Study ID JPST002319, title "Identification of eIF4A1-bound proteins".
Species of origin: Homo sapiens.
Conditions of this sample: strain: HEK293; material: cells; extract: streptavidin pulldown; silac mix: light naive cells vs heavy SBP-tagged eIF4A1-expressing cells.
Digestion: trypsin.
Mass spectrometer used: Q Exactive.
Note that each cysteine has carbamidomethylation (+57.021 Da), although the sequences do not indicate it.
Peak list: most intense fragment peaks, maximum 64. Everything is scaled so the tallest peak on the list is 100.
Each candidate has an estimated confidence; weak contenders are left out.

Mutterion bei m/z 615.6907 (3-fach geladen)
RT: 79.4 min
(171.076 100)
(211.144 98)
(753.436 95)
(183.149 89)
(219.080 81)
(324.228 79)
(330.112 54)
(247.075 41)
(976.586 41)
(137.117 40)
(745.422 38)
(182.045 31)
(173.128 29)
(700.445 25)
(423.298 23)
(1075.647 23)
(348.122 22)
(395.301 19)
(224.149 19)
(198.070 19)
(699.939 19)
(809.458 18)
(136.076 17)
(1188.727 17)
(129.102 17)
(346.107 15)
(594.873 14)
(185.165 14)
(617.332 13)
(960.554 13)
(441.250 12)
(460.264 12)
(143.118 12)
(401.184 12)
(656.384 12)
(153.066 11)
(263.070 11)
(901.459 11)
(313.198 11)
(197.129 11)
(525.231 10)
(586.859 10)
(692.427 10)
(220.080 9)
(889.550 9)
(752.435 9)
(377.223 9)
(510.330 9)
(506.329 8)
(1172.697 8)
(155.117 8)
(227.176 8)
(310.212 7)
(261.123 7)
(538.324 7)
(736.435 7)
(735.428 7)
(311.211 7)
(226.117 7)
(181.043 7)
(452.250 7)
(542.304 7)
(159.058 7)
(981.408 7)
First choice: DMTVPILVSK[+8.0142]PPVFTGK[+8.0142]
Certainty: confident
Also possible: none found
PTMs: a heavy SILAC label on K10 and a heavy SILAC label on K17
Elemental formula: C73[13C]12H141N15[15N]4O23S
Error: +2.7 ppm
Explained intensity: 47%
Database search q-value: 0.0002
Species: Homo sapiens
Measured neutral mass: 1844.050 Da
Ion assignments:
(171.076 100) [?]
(211.144 98) [?]
(753.436 95) [y(7)]
(183.149 89) [?]
(219.080 81) [a(2)]
(324.228 79) [internal PIL]
(330.112 54) [b(3)-H2O]
(247.075 41) [b(2)]
(976.586 41) [y(9)]
(137.117 40) [y(1)-H2O]
(745.422 38) [?]
(182.045 31) [?]
(173.128 29) [?]
(700.445 25) [y(13)^2+ iso1]
(423.298 23) [internal VPIL]
(1075.647 23) [y(10)]
(348.122 22) [b(3)]
(395.301 19) [?]
(224.149 19) [?]
(198.070 19) [?]
(699.939 19) [y(13)^2+]
(809.458 18) [?]
(136.076 17) [?]
(1188.727 17) [y(11)]
(129.102 17) [?]
(346.107 15) [?]
(594.873 14) [y(11)^2+]
(185.165 14) [?]
(617.332 13) [?]
(960.554 13) [?]
(441.250 12) [internal PPVF]
(460.264 12) [y(4)]
(143.118 12) [?]
(401.184 12) [?]
(656.384 12) [y(6)]
(153.066 11) [?]
(263.070 11) [?]
(901.459 11) [?]
(313.198 11) [y(3)]
(197.129 11) [?]
(525.231 10) [?]
(586.859 10) [?]
(692.427 10) [?]
(220.080 9) [?]
(889.550 9) [y(8)]
(752.435 9) [?]
(377.223 9) [y(7)^2+]
(510.330 9) [internal PILVS]
(506.329 8) [?]
(1172.697 8) [?]
(155.117 8) [?]
(227.176 8) [?]
(310.212 7) [internal VPI]
(261.123 7) [?]
(538.324 7) [y(10)^2+]
(736.435 7) [?]
(735.428 7) [y(7)-H2O]
(311.211 7) [?]
(226.117 7) [?]
(181.043 7) [?]
(452.250 7) [?]
(542.304 7) [y(5)-NH3]
(159.058 7) [?]
(981.408 7) [?]